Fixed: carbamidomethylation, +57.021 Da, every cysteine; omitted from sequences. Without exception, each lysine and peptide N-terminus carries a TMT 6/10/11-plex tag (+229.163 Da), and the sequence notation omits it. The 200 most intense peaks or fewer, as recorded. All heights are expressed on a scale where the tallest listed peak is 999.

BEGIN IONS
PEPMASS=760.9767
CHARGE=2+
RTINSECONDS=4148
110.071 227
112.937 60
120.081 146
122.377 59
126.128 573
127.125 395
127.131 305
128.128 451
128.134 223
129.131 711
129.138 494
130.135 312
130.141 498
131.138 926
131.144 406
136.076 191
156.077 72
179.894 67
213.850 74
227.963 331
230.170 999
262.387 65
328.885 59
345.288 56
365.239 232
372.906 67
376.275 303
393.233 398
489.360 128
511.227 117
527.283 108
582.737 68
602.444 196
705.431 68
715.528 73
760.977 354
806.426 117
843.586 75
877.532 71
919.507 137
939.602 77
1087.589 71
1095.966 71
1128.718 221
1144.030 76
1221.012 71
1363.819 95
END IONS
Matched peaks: 376.275 -> y1 +K; 489.360 -> y2 +I; 602.444 -> y3 +L; 715.528 -> y4 +L; 843.586 -> y5 +Q; 1128.718 -> y8 +PST; 393.233 -> b1 +Y; 806.426 -> b5; 919.507 -> b6 +L; 365.239 -> a1; 760.977 -> precursor++; 527.283 -> int(PSTQL); 136.076 -> Y immonium; 230.170 -> whole tag; 126.128 -> tag reporter; 127.125 -> tag reporter; 127.131 -> tag reporter; 128.128 -> tag reporter; 128.134 -> tag reporter; 129.131 -> tag reporter; 129.138 -> tag reporter; 130.135 -> tag reporter; 130.141 -> tag reporter; 131.138 -> tag reporter; 131.144 -> tag reporter
Suggested sequence: YPSTQLLIK [99%]
PTMs: only the fixed ones
Calculated monoisotopic mass: 1519.9380 Da
Explained intensity: 81%
Protein match: Serine/threonine-protein kinase receptor (put, Q24229)
Species: Drosophila melanogaster
Measured neutral mass: 1519.939 Da

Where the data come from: Source species: Drosophila melanogaster. Conditions of this sample: material: embryos; time: 18-24 h after egg laying; extract: anti-HA immunoprecipitation; mixed conditions: BRWD3-HA IP and Oregon-R control IP, 3 replicates each. Digestion protease: trypsin. Acquisition: HCD on Orbitrap Fusion.